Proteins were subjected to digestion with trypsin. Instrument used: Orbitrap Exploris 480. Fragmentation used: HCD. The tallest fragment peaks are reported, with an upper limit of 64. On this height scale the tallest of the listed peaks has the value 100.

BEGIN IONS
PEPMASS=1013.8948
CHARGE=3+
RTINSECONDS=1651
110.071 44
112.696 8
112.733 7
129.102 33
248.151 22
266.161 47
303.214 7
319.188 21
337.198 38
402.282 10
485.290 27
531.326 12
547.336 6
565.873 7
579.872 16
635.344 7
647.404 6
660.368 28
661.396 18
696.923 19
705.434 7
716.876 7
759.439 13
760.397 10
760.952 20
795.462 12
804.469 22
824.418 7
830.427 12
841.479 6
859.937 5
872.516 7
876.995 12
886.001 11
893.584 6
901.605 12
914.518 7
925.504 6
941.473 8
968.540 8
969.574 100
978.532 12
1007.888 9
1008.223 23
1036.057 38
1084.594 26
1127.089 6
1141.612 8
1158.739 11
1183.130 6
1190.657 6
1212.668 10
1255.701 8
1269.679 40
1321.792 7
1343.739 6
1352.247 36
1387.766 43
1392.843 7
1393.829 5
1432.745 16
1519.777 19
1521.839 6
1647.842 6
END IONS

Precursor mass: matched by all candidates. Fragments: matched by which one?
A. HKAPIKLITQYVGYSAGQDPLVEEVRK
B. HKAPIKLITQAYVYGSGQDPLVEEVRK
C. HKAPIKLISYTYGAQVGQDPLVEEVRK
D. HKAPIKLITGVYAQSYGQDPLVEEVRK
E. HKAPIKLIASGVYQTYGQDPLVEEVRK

Option D. b and y ion matches: 28 for A, 24 for B, 24 for C, 40 for D and 27 for E.

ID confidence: confident
Fragment matches: {"969.574": "y8+", "266.161": "b2+", "110.071": "imm(H)", "1387.766": "y25++", "1269.679": "y11+", "1036.057": "b19++", "337.198": "b3+", "1352.247": "y24++", "129.102": "y1-H2O+", "660.368": "y5+", "485.290": "y8++", "1084.594": "y9+", "1008.223": "precursor-NH3+++", "248.151": "b2-H2O+", "804.469": "b15++", "319.188": "b3-H2O+", "760.952": "b14++", "696.923": "b13++", "1519.777": "y13+", "661.396": "b12++", "579.872": "b11++", "1432.745": "y12+", "759.439": "y6+", "876.995": "b16-H2O++", "978.532": "b18++", "795.462": "b15-H2O++", "901.605": "b8+", "531.326": "y4+", "1158.739": "b11+", "886.001": "b16++", "402.282": "y3+", "760.397": "y13++", "1212.668": "y10+", "1007.888": "precursor-H2O+++", "941.473": "y16++", "872.516": "y7+", "1392.843": "b13+", "716.876": "y12++", "914.518": "b17++", "303.214": "y2+", "635.344": "y11++", "824.418": "y14++", "1321.792": "b12+", "1647.842": "y14+", "925.504": "y25+++", "1190.657": "b22++", "1183.130": "y21++", "547.336": "b5+", "1343.739": "y24-NH3++", "859.937": "y15++"}